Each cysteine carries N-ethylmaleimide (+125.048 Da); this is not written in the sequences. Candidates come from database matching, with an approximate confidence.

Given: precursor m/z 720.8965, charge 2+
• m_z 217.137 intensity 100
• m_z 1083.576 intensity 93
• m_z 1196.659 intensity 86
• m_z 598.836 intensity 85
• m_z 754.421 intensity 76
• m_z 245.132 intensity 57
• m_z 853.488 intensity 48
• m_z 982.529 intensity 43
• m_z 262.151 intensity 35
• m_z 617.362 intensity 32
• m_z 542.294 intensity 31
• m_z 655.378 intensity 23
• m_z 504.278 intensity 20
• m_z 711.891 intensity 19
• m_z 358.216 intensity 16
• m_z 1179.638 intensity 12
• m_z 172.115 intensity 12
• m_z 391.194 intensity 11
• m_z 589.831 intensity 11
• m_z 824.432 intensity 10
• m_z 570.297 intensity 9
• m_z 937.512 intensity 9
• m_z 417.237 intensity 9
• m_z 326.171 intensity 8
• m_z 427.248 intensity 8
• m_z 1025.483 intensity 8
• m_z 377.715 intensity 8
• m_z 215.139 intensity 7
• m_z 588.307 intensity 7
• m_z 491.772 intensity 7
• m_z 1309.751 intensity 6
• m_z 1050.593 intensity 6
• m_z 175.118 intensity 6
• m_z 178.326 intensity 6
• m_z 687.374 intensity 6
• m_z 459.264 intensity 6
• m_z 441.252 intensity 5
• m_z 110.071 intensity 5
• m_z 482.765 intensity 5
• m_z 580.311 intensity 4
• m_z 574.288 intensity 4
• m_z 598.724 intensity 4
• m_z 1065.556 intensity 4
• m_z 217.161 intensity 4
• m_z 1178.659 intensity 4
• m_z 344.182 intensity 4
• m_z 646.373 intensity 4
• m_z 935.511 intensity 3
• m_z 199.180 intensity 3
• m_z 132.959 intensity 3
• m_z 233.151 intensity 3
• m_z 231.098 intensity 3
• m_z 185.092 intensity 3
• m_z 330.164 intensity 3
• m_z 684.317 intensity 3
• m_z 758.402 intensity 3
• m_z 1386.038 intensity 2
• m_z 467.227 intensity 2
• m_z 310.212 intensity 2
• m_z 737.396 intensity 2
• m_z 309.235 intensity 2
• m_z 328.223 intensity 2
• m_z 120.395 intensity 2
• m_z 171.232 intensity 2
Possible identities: {"MILTEVHLLESR": 0.99}
Elemental formula: C63H109N17O19S
Cleavages seen: 11 of 11
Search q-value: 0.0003
Order taken from the database: none
Ions assigned: 110.071 immonium H, 175.118 y1, 215.139 internal-LT, 217.137 a2, 231.098 internal-TE, 245.132 b2, 262.151 y2, 310.212 internal-ILT-H2O, 326.171 internal-LTE-H2O, 328.223 internal-ILT, 330.164 internal-TEV, 344.182 internal-LTE, 358.216 b3, 377.715 y6++, 391.194 y3, 427.248 y7++, 441.252 b4-H2O, 459.264 b4, 467.227 internal-TEVH, 482.765 y8-H2O++, 491.772 y8++, 504.278 y4, 542.294 y9++, 570.297 b5-H2O, 588.307 b5, 589.831 y10-H2O++, 598.836 y10++, 617.362 y5, 646.373 y11-H2O++, 655.378 y11++, 687.374 b6, 711.891 p-H2O++, 737.396 y6-NH3, 754.421 y6, 824.432 b7, 853.488 y7, 937.512 b8, 982.529 y8, 1050.593 b9, 1083.576 y9, 1178.659 y10-H2O, 1179.638 b10, 1196.659 y10, 1309.751 y11

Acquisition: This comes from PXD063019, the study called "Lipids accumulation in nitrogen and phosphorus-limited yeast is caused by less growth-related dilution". Species listed for the study: Yarrowia lipolytica and Rhodotorula toruloides. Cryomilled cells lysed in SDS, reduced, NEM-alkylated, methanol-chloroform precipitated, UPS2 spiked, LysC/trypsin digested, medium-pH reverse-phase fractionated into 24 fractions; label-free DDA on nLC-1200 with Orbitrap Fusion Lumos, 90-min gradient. The enzyme used for digestion was trypsin. These are HCD spectra.